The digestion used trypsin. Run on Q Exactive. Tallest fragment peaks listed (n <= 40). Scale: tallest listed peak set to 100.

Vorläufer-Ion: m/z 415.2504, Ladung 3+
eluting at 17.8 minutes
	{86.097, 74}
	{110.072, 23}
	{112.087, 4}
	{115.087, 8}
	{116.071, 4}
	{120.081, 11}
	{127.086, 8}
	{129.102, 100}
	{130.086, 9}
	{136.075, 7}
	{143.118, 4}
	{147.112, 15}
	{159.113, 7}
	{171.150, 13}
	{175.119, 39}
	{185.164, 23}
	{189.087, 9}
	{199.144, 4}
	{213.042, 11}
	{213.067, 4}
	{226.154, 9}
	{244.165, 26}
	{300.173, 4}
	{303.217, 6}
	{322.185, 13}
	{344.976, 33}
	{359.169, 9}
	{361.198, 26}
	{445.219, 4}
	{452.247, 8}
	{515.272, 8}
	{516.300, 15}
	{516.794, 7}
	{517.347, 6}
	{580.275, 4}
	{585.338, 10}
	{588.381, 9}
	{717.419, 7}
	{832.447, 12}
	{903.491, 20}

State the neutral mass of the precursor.
1242.729 Da, obtained as 3 × (m/z − 1.00728).

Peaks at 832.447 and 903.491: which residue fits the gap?
Gap of 71.044 observed, consistent with residue mass 71.037 for alanine (A).

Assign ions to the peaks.
m/z 175.119: y1 +R
m/z 303.217: y2 +K
m/z 517.347: y4 +TI
m/z 588.381: y5 +A
m/z 717.419: y6 +E
m/z 832.447: y7 +D
m/z 903.491: y8 +A
m/z 452.247: y8++
m/z 516.300: y9++ +K
m/z 185.164: a2
m/z 86.097: Imm-L/I
m/z 112.087: Imm-R-NH3

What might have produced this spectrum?
* IVKADEATIKR: 99%

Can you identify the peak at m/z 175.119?
m/z 175.119 is due to y1, that is, the last residue (R), charge 1+.

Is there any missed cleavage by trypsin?
The sequence shows 2: after K3 and K10.

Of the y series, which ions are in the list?
y1, y2, y4, y5, y6, y7, y8 and y9.